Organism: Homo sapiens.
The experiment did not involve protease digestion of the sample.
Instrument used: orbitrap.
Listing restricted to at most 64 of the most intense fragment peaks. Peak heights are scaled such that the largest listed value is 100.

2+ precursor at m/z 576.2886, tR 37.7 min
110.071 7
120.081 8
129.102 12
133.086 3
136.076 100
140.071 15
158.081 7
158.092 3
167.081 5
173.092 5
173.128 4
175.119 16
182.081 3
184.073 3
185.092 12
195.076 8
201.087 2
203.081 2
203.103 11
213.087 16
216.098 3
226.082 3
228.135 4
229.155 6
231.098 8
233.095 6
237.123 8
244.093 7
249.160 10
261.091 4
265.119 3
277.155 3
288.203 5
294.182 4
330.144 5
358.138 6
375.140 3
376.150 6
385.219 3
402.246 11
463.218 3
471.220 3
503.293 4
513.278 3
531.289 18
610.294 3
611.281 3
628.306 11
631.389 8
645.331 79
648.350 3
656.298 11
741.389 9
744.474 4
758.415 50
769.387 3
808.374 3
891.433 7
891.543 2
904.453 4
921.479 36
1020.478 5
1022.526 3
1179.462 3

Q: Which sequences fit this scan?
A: {"ETYLNENLR": "99%"}

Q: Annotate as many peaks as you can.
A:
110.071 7 ?
120.081 8 ?
129.102 12 ?
133.086 3 ?
136.076 100 imm Y
140.071 15 ?
158.081 7 ?
158.092 3 y1-NH3
167.081 5 ?
173.092 5 ?
173.128 4 ?
175.119 16 y1
182.081 3 ?
184.073 3 ?
185.092 12 ?
195.076 8 ?
201.087 2 ?
203.081 2 ?
203.103 11 a2
213.087 16 b2-H2O
216.098 3 int NE-CO
226.082 3 int NE-H2O
228.135 4 int LN
229.155 6 ?
231.098 8 b2
233.095 6 ?
237.123 8 int TY-CO
244.093 7 int NE
249.160 10 int YL-CO
261.091 4 ?
265.119 3 int TY
277.155 3 int YL
288.203 5 y2
294.182 4 ?
330.144 5 ?
358.138 6 int NEN
375.140 3 ?
376.150 6 b3-H2O
385.219 3 y3-NH3
402.246 11 y3
463.218 3 ?
471.220 3 int LNEN
503.293 4 ?
513.278 3 y4-H2O
531.289 18 y4
610.294 3 ?
611.281 3 ?
628.306 11 y5-NH3
631.389 8 ?
645.331 79 y5
648.350 3 ?
656.298 11 ?
741.389 9 y6-NH3
744.474 4 ?
758.415 50 y6
769.387 3 ?
808.374 3 ?
891.433 7 ?
891.543 2 ?
904.453 4 y7-NH3
921.479 36 y7
1020.478 5 ?
1022.526 3 y8
1179.462 3 ?

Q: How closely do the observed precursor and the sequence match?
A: The theoretical value, m/z 576.2882, yields a relative error of +0.7 ppm.

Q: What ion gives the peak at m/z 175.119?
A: For m/z 175.119, the assignment is y1: the last residue (R), charge 1+.